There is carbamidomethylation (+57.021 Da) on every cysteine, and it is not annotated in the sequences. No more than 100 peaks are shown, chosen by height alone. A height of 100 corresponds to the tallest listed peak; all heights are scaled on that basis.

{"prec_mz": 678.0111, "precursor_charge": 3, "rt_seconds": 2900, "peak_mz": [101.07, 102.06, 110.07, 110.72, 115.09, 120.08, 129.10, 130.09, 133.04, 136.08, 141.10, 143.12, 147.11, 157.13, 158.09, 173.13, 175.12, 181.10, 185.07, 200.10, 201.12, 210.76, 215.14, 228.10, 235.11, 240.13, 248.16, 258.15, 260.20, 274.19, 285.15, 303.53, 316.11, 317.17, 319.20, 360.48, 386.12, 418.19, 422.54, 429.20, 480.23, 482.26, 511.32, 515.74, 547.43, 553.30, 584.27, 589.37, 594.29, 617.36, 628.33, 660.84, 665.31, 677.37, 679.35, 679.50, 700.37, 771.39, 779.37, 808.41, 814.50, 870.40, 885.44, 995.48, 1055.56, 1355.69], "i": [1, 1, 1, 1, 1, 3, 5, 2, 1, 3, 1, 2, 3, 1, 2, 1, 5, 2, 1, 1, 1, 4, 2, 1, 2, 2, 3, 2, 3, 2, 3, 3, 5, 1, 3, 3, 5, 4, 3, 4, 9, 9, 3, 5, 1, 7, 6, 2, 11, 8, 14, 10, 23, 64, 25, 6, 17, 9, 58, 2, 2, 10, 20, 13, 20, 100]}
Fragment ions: 147.11 [y(1)] | 248.16 [y(2)] | 319.20 [y(3)] | 482.26 [y(4)] | 553.30 [y(5)] | 700.37 [y(6)] | 771.39 [y(7)] | 885.44 [y(8)] | 1055.56 [y(10)] | 594.29 [b(5)] | 665.31 [b(6)] | 779.37 [b(7)] | 129.10 [y(1)-18] | 130.09 [y(1)-17] | 480.23 [b(9)-18^2+] | 515.74 [b(10)-18^2+] | 201.12 [a(2)] | 235.11 [internal AY] | 285.15 [internal AVN] | 110.07 [H immonium] | 120.08 [F immonium] | 136.08 [Y immonium]
Suggested sequence: LDDHLANPTAVNAFAYATK (very high, 99%)
Backbone bonds with an ion: 12 of 18 | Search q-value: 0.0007 | Measured neutral mass: 2031.011 Da | Residues whose order the peaks leave open: L1-L5, P8-T9, A10-V11

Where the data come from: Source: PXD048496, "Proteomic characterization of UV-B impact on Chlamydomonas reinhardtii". In terms of species, the sample is from Chlamydomonas reinhardtii. Sample conditions: material: cells, membrane-enriched pellet; treatment: control (UV-B blocked); time: 16 h; medium: High Salt Medium. The protease here was trypsin. Instrument | Q Exactive HF.